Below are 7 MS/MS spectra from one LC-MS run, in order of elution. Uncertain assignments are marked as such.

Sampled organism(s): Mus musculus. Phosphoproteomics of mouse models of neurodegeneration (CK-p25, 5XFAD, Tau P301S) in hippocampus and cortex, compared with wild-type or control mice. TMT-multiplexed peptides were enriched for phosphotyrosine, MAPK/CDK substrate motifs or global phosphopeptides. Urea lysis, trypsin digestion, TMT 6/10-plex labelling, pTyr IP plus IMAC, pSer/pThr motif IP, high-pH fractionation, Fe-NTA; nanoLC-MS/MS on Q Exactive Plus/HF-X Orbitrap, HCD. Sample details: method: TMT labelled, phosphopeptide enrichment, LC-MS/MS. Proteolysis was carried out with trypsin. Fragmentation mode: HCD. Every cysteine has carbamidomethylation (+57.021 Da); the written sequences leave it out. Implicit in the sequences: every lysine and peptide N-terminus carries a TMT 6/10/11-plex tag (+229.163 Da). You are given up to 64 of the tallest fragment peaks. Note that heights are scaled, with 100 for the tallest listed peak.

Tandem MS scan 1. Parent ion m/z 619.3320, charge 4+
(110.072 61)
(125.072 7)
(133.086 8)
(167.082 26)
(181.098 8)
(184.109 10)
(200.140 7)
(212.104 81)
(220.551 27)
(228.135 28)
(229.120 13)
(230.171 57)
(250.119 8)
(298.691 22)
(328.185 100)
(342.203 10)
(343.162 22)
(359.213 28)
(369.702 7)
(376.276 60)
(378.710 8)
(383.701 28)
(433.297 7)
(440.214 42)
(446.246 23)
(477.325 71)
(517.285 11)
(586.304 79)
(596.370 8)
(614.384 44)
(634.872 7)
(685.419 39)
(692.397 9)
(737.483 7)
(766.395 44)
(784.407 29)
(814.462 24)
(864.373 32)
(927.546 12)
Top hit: ESAS[Phospho]PTIPNLDLLEAHTK (high)
Modified residues: phosphorylation on S4
Chemical formula: C100[13C]8H179N24[15N]2O37P
Observed mass: 2473.299 Da
Explained peaks:
(110.072 61) (immonium H)
(125.072 7) (none)
(133.086 8) (none)
(167.082 26) (none)
(181.098 8) (none)
(184.109 10) (int(PN-CO))
(200.140 7) (int(NL-CO))
(212.104 81) (int(PN))
(220.551 27) (none)
(228.135 28) (int(NL))
(229.120 13) (int(LD))
(230.171 57) (tag ion)
(250.119 8) (none)
(298.691 22) (y3-H2O++)
(328.185 100) (none)
(342.203 10) (int(LDL))
(343.162 22) (int(NLD))
(359.213 28) (b1+)
(369.702 7) (none)
(376.276 60) (y1+)
(378.710 8) (none)
(383.701 28) (none)
(433.297 7) (none)
(440.214 42) (int(PNLD))
(446.246 23) (b2+)
(477.325 71) (y2+)
(517.285 11) (b3+)
(586.304 79) (b4-H3PO4+)
(596.370 8) (y3-H2O+)
(614.384 44) (y3+)
(634.872 7) (y9++)
(685.419 39) (y4+)
(692.397 9) (none)
(737.483 7) (none)
(766.395 44) (none)
(784.407 29) (b6-H3PO4+)
(814.462 24) (y5+)
(864.373 32) (b6-H2O+)
(927.546 12) (y6+)

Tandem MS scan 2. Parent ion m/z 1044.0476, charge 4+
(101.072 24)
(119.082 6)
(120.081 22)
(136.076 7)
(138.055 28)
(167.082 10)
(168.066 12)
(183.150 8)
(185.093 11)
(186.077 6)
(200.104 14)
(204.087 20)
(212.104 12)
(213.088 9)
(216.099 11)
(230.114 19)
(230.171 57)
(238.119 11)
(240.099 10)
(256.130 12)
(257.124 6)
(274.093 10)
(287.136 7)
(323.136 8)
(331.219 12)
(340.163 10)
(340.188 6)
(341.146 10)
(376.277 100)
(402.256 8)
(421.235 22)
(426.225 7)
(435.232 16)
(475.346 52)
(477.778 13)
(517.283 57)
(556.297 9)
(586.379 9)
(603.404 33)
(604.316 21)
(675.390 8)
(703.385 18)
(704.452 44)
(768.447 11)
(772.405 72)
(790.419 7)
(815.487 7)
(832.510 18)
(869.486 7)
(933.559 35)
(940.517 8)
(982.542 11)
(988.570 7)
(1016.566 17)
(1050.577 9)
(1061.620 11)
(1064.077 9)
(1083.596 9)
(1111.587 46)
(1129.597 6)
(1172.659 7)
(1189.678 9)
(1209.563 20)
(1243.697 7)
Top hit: TADSVS[Phospho]PLEPPTKDTFPSAFASGAAQQTQTQVK (high)
Modified residues: phosphorylation on S6
Chemical formula: C172[13C]12H294N42[15N]3O62P
Observed mass: 4172.161 Da
Explained peaks:
(101.072 24) (immonium Q)
(119.082 6) (none)
(120.081 22) (immonium F)
(136.076 7) (none)
(138.055 28) (none)
(167.082 10) (int(PS-H2O))
(168.066 12) (none)
(183.150 8) (none)
(185.093 11) (int(PS))
(186.077 6) (none)
(200.104 14) (int(AQ))
(204.087 20) (none)
(212.104 12) (int(QT-H2O))
(213.088 9) (none)
(216.099 11) (int(ASG))
(230.114 19) (int(QT))
(230.171 57) (tag ion)
(238.119 11) (int(PSA-H2O))
(240.099 10) (none)
(256.130 12) (int(PSA))
(257.124 6) (int(QQ))
(274.093 10) (none)
(287.136 7) (int(ASGA))
(323.136 8) (none)
(331.219 12) (b1+)
(340.163 10) (none)
(340.188 6) (int(PLE))
(341.146 10) (none)
(376.277 100) (y1+)
(402.256 8) (b2+)
(421.235 22) (none)
(426.225 7) (none)
(435.232 16) (none)
(475.346 52) (y2+)
(477.778 13) (none)
(517.283 57) (b3+)
(556.297 9) (none)
(586.379 9) (y3-NH3+)
(603.404 33) (y3+)
(604.316 21) (b4+)
(675.390 8) (a5+)
(703.385 18) (b5+)
(704.452 44) (y4+)
(768.447 11) (int(PPTKD))
(772.405 72) (b6-H3PO4+)
(790.419 7) (none)
(815.487 7) (y5-NH3+)
(832.510 18) (y5+)
(869.486 7) (none)
(933.559 35) (y6+)
(940.517 8) (none)
(982.542 11) (b8-H3PO4+)
(988.570 7) (none)
(1016.566 17) (none)
(1050.577 9) (none)
(1061.620 11) (y7+)
(1064.077 9) (b16-H3PO4++)
(1083.596 9) (none)
(1111.587 46) (b9-H3PO4+)
(1129.597 6) (none)
(1172.659 7) (y8-NH3+)
(1189.678 9) (y8+)
(1209.563 20) (b9+)
(1243.697 7) (y9-NH3+)

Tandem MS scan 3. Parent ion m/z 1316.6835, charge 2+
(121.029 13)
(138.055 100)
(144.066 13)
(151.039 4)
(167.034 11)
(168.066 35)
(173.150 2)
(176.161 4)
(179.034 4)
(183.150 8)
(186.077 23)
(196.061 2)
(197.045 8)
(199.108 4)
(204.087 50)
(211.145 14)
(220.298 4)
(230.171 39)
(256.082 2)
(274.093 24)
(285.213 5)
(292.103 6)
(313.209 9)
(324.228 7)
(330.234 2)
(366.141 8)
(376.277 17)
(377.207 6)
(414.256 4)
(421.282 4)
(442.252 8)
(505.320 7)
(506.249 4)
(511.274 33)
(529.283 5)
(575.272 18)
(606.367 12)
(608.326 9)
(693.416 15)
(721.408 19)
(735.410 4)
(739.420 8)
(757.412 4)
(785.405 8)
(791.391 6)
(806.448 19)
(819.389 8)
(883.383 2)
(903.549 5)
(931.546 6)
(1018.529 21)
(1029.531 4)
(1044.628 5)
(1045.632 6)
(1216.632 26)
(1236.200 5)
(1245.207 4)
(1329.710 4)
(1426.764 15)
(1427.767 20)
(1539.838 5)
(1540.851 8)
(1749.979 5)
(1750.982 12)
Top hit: M[Oxidation]ES[Phospho]PIPILPLPTPDAETEK (high)
Modified residues: oxidation on M1 and phosphorylation on S3
Chemical formula: C109[13C]8H193N22[15N]2O39PS
Observed mass: 2631.352 Da
Explained peaks:
(121.029 13) (none)
(138.055 100) (none)
(144.066 13) (none)
(151.039 4) (none)
(167.034 11) (none)
(168.066 35) (none)
(173.150 2) (none)
(176.161 4) (none)
(179.034 4) (none)
(183.150 8) (none)
(186.077 23) (none)
(196.061 2) (none)
(197.045 8) (none)
(199.108 4) (none)
(204.087 50) (none)
(211.145 14) (none)
(220.298 4) (none)
(230.171 39) (tag ion)
(256.082 2) (none)
(274.093 24) (none)
(285.213 5) (none)
(292.103 6) (none)
(313.209 9) (none)
(324.228 7) (int(IPI))
(330.234 2) (none)
(366.141 8) (none)
(376.277 17) (y1+)
(377.207 6) (b1+)
(414.256 4) (none)
(421.282 4) (int(PIPI))
(442.252 8) (b2-CH4SO+)
(505.320 7) (y2+)
(506.249 4) (b2+)
(511.274 33) (none)
(529.283 5) (none)
(575.272 18) (b3-H3PO4+)
(606.367 12) (y3+)
(608.326 9) (none)
(693.416 15) (none)
(721.408 19) (none)
(735.410 4) (y4+)
(739.420 8) (none)
(757.412 4) (none)
(785.405 8) (b5-H3PO4+)
(791.391 6) (none)
(806.448 19) (y5+)
(819.389 8) (b5-CH4SO+)
(883.383 2) (b5+)
(903.549 5) (none)
(931.546 6) (none)
(1018.529 21) (y7+)
(1029.531 4) (b7-CH4SO+)
(1044.628 5) (none)
(1045.632 6) (none)
(1216.632 26) (y9+)
(1236.200 5) (none)
(1245.207 4) (none)
(1329.710 4) (y10+)
(1426.764 15) (y11+)
(1427.767 20) (y11+ iso1)
(1539.838 5) (y12+)
(1540.851 8) (y12+ iso1)
(1749.979 5) (y14+)
(1750.982 12) (none)

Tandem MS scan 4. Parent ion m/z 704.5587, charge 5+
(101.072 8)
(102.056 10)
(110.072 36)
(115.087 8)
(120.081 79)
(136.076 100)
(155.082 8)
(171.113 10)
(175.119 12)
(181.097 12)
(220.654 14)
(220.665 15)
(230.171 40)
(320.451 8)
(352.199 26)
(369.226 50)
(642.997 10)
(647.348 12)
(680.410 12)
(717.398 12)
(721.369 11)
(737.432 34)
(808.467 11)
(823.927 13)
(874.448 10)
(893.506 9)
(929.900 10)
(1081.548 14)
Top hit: ELSSAVS[Phospho]PPNLHSDTPTFSYASLAGPTIPPR (very low) / ELSSAVSPPNLHSDTPTFSY[Phospho]ASLAGPTIPPR (very low)
Observed mass: 3517.757 Da
Explained peaks for the leading candidate:
(101.072 8) (none)
(102.056 10) (immonium E)
(110.072 36) (immonium H)
(115.087 8) (none)
(120.081 79) (immonium F)
(136.076 100) (immonium Y)
(155.082 8) (int(GP))
(171.113 10) (int(AV))
(175.119 12) (y1+)
(181.097 12) (none)
(220.654 14) (none)
(220.665 15) (none)
(230.171 40) (tag ion)
(320.451 8) (none)
(352.199 26) (y3-NH3+)
(369.226 50) (y3+)
(642.997 10) (none)
(647.348 12) (none)
(680.410 12) (y6+)
(717.398 12) (b5+)
(721.369 11) (none)
(737.432 34) (y7+)
(808.467 11) (y8+)
(823.927 13) (none)
(874.448 10) (none)
(893.506 9) (none)
(929.900 10) (none)
(1081.548 14) (none)

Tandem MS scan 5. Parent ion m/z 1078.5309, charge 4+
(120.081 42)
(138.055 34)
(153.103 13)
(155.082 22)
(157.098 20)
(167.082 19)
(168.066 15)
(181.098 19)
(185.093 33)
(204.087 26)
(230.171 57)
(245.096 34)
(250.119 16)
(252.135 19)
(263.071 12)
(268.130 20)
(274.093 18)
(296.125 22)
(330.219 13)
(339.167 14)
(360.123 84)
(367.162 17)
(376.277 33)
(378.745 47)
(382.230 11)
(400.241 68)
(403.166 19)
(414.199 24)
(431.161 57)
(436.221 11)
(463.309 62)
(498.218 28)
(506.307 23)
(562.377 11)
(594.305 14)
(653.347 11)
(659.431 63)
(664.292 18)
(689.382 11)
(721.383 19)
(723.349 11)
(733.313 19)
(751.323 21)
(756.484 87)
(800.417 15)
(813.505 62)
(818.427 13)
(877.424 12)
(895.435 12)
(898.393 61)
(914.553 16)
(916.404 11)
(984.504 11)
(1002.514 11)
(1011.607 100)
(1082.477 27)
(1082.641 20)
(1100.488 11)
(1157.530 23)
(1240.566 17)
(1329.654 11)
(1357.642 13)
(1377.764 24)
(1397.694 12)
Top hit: TS[Phospho]PSSFPSPSTQPPGPSWTATFDTVPM[Oxidation]DAPTGPPVSK (medium) / T[Phospho]SPSSFPSPSTQPPGPSWTATFDTVPM[Oxidation]DAPTGPPVSK (very low)
Observed mass: 4310.094 Da
Explained peaks for the leading candidate:
(120.081 42) (immonium F)
(138.055 34) (none)
(153.103 13) (none)
(155.082 22) (int(PG))
(157.098 20) (int(PS-CO))
(167.082 19) (int(PS-H2O))
(168.066 15) (none)
(181.098 19) (none)
(185.093 33) (int(PS))
(204.087 26) (none)
(230.171 57) (tag ion)
(245.096 34) (int(PM[Oxidation]))
(250.119 16) (none)
(252.135 19) (int(PPG))
(263.071 12) (int(M[Oxidation]D))
(268.130 20) (none)
(274.093 18) (none)
(296.125 22) (none)
(330.219 13) (y4++)
(339.167 14) (int(PGPS))
(360.123 84) (int(PM[Oxidation]D))
(367.162 17) (none)
(376.277 33) (y1+)
(378.745 47) (y5++)
(382.230 11) (none)
(400.241 68) (b2-H3PO4+)
(403.166 19) (none)
(414.199 24) (int(PSTQ))
(431.161 57) (int(PM[Oxidation]DA))
(436.221 11) (int(PPGPS))
(463.309 62) (y2+)
(498.218 28) (b2+)
(506.307 23) (y8++)
(562.377 11) (y3+)
(594.305 14) (none)
(653.347 11) (none)
(659.431 63) (y4+)
(664.292 18) (b4-H2O+)
(689.382 11) (y12-CH4SO++)
(721.383 19) (y12++)
(723.349 11) (none)
(733.313 19) (none)
(751.323 21) (b5-H2O+)
(756.484 87) (y5+)
(800.417 15) (none)
(813.505 62) (y6+)
(818.427 13) (b6-H3PO4+)
(877.424 12) (none)
(895.435 12) (none)
(898.393 61) (b6-H2O+)
(914.553 16) (y7+)
(916.404 11) (b6+)
(984.504 11) (none)
(1002.514 11) (b8-H3PO4+)
(1011.607 100) (y8+)
(1082.477 27) (b8-H2O+)
(1082.641 20) (y9+)
(1100.488 11) (b8+)
(1157.530 23) (none)
(1240.566 17) (none)
(1329.654 11) (none)
(1357.642 13) (none)
(1377.764 24) (y12-CH4SO+)
(1397.694 12) (none)

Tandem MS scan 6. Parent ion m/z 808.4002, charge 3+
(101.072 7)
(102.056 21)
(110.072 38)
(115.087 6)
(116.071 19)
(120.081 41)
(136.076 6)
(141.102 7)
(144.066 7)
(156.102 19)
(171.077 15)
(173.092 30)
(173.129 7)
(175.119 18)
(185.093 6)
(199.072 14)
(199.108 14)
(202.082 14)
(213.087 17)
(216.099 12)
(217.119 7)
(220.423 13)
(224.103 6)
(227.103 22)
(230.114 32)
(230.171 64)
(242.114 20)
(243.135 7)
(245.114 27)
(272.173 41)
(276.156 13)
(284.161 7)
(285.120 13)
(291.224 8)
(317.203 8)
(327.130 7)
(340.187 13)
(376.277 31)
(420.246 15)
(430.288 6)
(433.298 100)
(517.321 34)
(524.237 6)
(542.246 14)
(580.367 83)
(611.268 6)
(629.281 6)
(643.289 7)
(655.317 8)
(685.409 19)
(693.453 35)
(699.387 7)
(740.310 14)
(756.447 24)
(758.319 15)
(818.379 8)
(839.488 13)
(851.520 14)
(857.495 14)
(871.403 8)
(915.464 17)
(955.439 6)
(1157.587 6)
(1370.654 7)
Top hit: SLSPAATVTAELHYEQGS[Phospho]PR (high)
Modified residues: phosphorylation on S18
Chemical formula: C99[13C]4H165N27[15N]O37P
Observed mass: 2422.179 Da
Explained peaks:
(101.072 7) (immonium Q)
(102.056 21) (immonium E)
(110.072 38) (immonium H)
(115.087 6) (none)
(116.071 19) (none)
(120.081 41) (none)
(136.076 6) (immonium Y)
(141.102 7) (none)
(144.066 7) (none)
(156.102 19) (none)
(171.077 15) (none)
(173.092 30) (none)
(173.129 7) (none)
(175.119 18) (y1+)
(185.093 6) (none)
(199.072 14) (none)
(199.108 14) (none)
(202.082 14) (none)
(213.087 17) (none)
(216.099 12) (none)
(217.119 7) (none)
(220.423 13) (none)
(224.103 6) (none)
(227.103 22) (none)
(230.114 32) (none)
(230.171 64) (tag ion)
(242.114 20) (none)
(243.135 7) (none)
(245.114 27) (none)
(272.173 41) (y2+)
(276.156 13) (none)
(284.161 7) (none)
(285.120 13) (none)
(291.224 8) (none)
(317.203 8) (b1+)
(327.130 7) (none)
(340.187 13) (none)
(376.277 31) (none)
(420.246 15) (none)
(430.288 6) (b2+)
(433.298 100) (none)
(517.321 34) (b3+)
(524.237 6) (none)
(542.246 14) (none)
(580.367 83) (none)
(611.268 6) (none)
(629.281 6) (none)
(643.289 7) (none)
(655.317 8) (y6-H3PO4+)
(685.409 19) (b5+)
(693.453 35) (none)
(699.387 7) (none)
(740.310 14) (none)
(756.447 24) (b6+)
(758.319 15) (none)
(818.379 8) (y7-H3PO4+)
(839.488 13) (b7-H2O+)
(851.520 14) (none)
(857.495 14) (b7+)
(871.403 8) (none)
(915.464 17) (none)
(955.439 6) (y8-H3PO4+)
(1157.587 6) (none)
(1370.654 7) (none)

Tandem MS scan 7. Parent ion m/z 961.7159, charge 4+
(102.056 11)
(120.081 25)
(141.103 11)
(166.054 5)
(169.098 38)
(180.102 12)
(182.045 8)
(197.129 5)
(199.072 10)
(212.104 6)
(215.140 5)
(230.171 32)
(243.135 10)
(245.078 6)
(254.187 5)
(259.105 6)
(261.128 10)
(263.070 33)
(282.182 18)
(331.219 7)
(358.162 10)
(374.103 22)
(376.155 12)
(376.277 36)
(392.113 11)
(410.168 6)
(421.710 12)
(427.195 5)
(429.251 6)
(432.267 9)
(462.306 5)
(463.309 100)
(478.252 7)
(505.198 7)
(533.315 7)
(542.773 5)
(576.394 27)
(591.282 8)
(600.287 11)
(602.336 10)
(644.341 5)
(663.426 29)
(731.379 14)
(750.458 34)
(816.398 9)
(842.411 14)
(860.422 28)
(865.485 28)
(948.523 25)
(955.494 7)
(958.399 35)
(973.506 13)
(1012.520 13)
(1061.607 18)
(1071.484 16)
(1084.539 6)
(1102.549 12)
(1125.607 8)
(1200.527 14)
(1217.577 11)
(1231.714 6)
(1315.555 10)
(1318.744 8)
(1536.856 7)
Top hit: TTTS[Phospho]EELEDM[Oxidation]LESGNPAIFASGIIM[Oxidation]DSSISK (fairly high)
Modified residues: phosphorylation on S4, oxidation on M10 and oxidation on M25
Chemical formula: C154[13C]8H266N35[15N]2O63PS2
Observed mass: 3842.834 Da
Explained peaks:
(102.056 11) (immonium E)
(120.081 25) (immonium F)
(141.103 11) (int(PA-CO))
(166.054 5) (none)
(169.098 38) (int(PA))
(180.102 12) (none)
(182.045 8) (none)
(197.129 5) (none)
(199.072 10) (none)
(212.104 6) (int(NP))
(215.140 5) (int(EL-CO))
(230.171 32) (tag ion)
(243.135 10) (int(EL))
(245.078 6) (int(ED))
(254.187 5) (none)
(259.105 6) (int(SGN))
(261.128 10) (int(M[Oxidation]L))
(263.070 33) (int(DM[Oxidation]))
(282.182 18) (int(PAI))
(331.219 7) (b1+)
(358.162 10) (int(LED))
(374.103 22) (int(EDM[Oxidation]-H2O))
(376.155 12) (int(DM[Oxidation]L))
(376.277 36) (y1+)
(392.113 11) (int(EDM[Oxidation]))
(410.168 6) (none)
(421.710 12) (none)
(427.195 5) (none)
(429.251 6) (int(PAIF))
(432.267 9) (b2+)
(462.306 5) (none)
(463.309 100) (y2+)
(478.252 7) (none)
(505.198 7) (int(LEDM[Oxidation]))
(533.315 7) (b3+)
(542.773 5) (none)
(576.394 27) (y3+)
(591.282 8) (none)
(600.287 11) (none)
(602.336 10) (b4-H3PO4+)
(644.341 5) (none)
(663.426 29) (y4+)
(731.379 14) (b5-H3PO4+)
(750.458 34) (y5+)
(816.398 9) (none)
(842.411 14) (none)
(860.422 28) (b6-H3PO4+)
(865.485 28) (y6+)
(948.523 25) (y7-CH4SO+)
(955.494 7) (none)
(958.399 35) (b6+)
(973.506 13) (b7-H3PO4+)
(1012.520 13) (y7+)
(1061.607 18) (y8-CH4SO+)
(1071.484 16) (b7+)
(1084.539 6) (none)
(1102.549 12) (b8-H3PO4+)
(1125.607 8) (y8+)
(1200.527 14) (b8+)
(1217.577 11) (b9-H3PO4+)
(1231.714 6) (y10-CH4SO+)
(1315.555 10) (b9+)
(1318.744 8) (y11-CH4SO+)
(1536.856 7) (y13-CH4SO+)